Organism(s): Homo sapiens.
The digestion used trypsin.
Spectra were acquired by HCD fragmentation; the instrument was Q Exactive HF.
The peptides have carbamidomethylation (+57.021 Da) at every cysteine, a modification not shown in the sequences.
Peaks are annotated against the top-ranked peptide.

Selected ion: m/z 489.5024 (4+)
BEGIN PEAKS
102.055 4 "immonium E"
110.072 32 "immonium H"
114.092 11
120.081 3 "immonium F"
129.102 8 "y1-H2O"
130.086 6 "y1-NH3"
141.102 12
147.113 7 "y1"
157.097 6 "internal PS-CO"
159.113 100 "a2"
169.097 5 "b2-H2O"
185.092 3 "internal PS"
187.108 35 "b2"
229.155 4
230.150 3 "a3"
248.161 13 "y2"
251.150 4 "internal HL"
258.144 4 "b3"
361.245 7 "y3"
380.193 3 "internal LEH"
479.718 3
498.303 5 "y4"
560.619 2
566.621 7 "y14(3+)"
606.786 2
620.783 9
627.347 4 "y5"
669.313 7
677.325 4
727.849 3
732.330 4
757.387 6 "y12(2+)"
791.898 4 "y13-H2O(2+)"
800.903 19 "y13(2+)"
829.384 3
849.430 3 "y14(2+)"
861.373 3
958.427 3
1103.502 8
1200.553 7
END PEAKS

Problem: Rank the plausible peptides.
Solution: SVAPSFRPEDELEHLTK
Confidence: 99%

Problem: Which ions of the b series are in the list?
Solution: b2 and b3.

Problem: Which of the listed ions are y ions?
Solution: y1, y2, y3, y4, y5, y12, y13 and y14.

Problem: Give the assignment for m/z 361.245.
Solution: The peak at m/z 361.245 comes from y3, that is, the last 3 residues (LTK), charge 1+.

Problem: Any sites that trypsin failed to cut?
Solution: There are none.